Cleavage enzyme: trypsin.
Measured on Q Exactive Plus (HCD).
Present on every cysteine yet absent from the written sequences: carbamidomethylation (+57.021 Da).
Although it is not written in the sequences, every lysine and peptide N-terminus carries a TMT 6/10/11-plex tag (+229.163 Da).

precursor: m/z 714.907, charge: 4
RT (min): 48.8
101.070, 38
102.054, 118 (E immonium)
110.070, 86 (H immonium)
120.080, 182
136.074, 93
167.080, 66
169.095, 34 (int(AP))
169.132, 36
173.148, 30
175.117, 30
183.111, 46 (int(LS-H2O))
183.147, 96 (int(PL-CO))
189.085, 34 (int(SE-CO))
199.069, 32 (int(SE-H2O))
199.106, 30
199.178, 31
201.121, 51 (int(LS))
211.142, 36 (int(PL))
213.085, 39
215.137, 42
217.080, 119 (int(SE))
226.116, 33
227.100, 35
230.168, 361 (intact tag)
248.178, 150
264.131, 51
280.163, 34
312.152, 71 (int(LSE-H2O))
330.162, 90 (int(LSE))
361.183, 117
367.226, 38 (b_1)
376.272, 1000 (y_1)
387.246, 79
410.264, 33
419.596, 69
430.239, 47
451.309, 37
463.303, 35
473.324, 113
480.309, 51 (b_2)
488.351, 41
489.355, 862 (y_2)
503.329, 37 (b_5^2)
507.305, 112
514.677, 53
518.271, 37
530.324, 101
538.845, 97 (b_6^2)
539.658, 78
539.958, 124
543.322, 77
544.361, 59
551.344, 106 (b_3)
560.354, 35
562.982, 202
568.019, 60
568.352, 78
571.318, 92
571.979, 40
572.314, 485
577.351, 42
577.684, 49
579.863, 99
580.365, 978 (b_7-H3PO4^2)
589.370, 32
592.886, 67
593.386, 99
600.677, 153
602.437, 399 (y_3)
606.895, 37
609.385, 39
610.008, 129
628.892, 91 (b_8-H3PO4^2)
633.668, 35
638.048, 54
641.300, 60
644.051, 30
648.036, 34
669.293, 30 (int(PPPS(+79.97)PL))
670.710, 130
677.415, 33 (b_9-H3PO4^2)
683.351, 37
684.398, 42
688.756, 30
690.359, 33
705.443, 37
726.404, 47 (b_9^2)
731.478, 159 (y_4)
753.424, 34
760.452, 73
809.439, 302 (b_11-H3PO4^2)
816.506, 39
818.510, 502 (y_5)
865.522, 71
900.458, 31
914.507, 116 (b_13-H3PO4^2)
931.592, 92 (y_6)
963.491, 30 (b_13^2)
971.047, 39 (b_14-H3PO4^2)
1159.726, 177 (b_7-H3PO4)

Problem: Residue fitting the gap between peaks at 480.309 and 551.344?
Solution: A difference of 71.035 is observed; it matches alanine (A), residue mass 71.037.

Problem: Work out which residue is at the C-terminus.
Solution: Lysine, symbol K.

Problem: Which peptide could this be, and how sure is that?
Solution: HLAPKAT(+79.97)PPPS(+79.97)PLLSELLK, probability 99%